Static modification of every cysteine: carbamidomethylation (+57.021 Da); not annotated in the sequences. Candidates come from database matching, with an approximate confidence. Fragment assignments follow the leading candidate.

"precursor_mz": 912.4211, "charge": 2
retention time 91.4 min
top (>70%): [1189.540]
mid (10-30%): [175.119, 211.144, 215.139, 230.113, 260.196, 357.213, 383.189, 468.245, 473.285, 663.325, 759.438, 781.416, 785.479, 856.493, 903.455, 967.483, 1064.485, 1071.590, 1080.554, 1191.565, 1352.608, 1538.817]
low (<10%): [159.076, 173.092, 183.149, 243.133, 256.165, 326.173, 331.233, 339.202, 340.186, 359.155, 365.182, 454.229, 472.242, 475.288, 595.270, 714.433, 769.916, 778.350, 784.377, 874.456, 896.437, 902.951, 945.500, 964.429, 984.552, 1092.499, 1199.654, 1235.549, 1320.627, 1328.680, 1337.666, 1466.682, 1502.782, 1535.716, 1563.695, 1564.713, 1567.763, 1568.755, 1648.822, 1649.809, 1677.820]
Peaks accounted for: 175.119 is y1 +R, 663.325 is y6, 778.350 is y7 +D, 964.429 is y8 +W, 1092.499 is y10 +GA, 1189.540 is y11 +P, 595.270 is y11^2+, 1352.608 is y12 +Y, 243.133 is b2 +EL, 472.242 is b5 +TGA, 1563.695 is y15-H2O, 326.173 is b3-H2O, 383.189 is b4-H2O, 454.229 is b5-H2O, 215.139 is a2, 230.113 is int(TGA)
First choice: ELTGAYPGAWDMGTAQR
Reliability: 99%
PTMs: none | Precursor error: -1.7 ppm | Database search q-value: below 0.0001 | From protein: TPM domain-containing protein (SPO2950, Q5LP98) | Residues: 200-216 | Taxon: Ruegeria pomeroyi | Precursor neutral mass: 1822.828 Da | Order not shown by the fragments: E1-L2, T3-A5, G8-A9, M12-Q16
Looks chimeric with: TALPLEQSQAAAAVGQIR (2+, m/z 912.50): 173.092 is b2, 473.285 is y4, 984.552 is y10, 1071.590 is y11, 1199.654 is y12

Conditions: The study's record names Alteromonas macleodii and Ruegeria pomeroyi DSS-3. Sample conditions: strain: DSS-3; material: cells; medium: acetate. Cleaved with trypsin. Instrument for these spectra: Orbitrap Fusion.